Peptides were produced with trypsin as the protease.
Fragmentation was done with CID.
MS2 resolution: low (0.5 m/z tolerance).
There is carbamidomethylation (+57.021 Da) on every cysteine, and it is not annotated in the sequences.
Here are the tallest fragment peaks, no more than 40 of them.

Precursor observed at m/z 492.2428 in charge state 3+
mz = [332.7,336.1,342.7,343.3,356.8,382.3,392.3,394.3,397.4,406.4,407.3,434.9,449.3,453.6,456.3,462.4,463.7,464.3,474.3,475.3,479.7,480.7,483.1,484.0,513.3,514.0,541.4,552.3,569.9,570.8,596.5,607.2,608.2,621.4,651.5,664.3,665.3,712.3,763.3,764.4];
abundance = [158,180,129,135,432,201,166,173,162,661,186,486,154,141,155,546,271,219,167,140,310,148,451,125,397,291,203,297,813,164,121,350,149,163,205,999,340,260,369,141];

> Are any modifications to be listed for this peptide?
None to report.

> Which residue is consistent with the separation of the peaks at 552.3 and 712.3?
For a gap of 160.0, the match is cysteine (C) with carbamidomethylation, with residue mass 160.0.

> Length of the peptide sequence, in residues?
Residue count: 13.

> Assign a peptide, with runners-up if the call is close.
IHSTICVGNVCSK
Est. probability: 99%
Other possibilities: n/a

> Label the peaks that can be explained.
{"394.3": "y3", "607.2": "y5", "664.3": "y6", "332.7": "y6++", "763.3": "y7", "382.3": "y7++", "462.4": "y8++", "552.3": "b5", "712.3": "b6", "356.8": "b6++", "406.4": "b7++", "434.9": "b8++", "541.4": "b10++", "621.4": "b11++", "397.4": "b7-H2O++", "608.2": "y5 M+1", "665.3": "y6 M+1", "764.4": "y7 M+1"}